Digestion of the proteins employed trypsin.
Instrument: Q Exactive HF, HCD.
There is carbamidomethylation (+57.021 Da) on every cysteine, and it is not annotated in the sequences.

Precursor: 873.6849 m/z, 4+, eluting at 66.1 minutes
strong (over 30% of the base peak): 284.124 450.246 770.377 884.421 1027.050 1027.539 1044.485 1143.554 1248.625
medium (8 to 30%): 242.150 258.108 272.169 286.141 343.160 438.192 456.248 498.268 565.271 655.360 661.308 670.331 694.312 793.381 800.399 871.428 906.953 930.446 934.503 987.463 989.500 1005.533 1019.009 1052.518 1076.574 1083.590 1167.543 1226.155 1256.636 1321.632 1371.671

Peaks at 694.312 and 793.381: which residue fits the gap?
A difference of 99.069 is observed; it matches valine (V), residue mass 99.068.

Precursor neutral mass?
From (m/z − 1.00728) × 4 we get 3490.710 Da.

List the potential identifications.
VRQEAADNPADATVQIAAADLDLVGGHVEDAFGR - 99%

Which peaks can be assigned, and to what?
242.150: internal QI
258.108: internal QE
284.124: internal PAD
450.246: y4
565.271: y5
655.360: b6
661.308: b13-H2O++
694.312: y6
770.377: b7
793.381: y7
800.399: y15++
871.428: y17++
884.421: b8
906.953: y18++
930.446: y8
987.463: y9
1019.009: y20-NH3++
1027.539: y20++
1044.485: y10
1052.518: b10
1143.554: y11
1167.543: b11
1256.636: y12
1321.632: b13-H2O
1371.671: y13

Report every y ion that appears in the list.
y4, y5, y6, y7, y8, y9, y10, y11, y12, y13, y15, y17, y18 and y20.

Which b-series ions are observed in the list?
b6, b7, b8, b10 and b11.